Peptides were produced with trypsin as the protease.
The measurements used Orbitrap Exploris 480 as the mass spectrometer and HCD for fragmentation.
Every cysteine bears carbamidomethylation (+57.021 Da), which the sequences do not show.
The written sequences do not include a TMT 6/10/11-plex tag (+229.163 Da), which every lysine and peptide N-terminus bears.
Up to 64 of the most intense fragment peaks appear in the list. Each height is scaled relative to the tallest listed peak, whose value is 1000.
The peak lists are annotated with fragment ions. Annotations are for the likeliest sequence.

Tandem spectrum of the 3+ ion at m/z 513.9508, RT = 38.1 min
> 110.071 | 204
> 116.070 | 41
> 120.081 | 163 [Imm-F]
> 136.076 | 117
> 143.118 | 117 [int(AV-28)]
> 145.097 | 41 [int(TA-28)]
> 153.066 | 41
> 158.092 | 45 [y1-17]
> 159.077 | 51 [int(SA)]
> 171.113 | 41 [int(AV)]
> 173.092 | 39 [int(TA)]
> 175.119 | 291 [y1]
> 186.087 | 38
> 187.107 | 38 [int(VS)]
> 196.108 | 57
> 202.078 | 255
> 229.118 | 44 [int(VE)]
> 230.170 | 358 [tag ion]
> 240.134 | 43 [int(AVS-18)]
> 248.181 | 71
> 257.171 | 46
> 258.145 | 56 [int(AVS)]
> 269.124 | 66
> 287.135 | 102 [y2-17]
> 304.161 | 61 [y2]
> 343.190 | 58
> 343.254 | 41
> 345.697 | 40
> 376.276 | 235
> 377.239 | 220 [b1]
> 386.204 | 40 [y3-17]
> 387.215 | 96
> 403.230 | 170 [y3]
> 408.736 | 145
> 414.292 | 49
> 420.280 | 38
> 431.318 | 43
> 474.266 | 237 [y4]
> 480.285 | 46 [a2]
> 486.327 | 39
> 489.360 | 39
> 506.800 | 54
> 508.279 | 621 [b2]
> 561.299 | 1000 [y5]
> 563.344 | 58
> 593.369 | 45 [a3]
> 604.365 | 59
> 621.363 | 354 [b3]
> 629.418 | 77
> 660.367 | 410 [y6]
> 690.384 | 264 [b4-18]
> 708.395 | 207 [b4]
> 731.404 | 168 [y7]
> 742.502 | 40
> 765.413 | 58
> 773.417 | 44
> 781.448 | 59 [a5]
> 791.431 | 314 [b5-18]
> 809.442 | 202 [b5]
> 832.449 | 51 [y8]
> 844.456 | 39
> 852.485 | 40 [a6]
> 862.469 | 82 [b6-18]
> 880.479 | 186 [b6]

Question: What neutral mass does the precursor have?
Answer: 1538.831 Da, where the mass equals 3 times (m/z − 1.00728).

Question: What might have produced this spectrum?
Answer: FMLSTAVSAVER [near certain]

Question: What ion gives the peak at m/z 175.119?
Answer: m/z 175.119 represents y1, namely the last residue (R), charge 1+.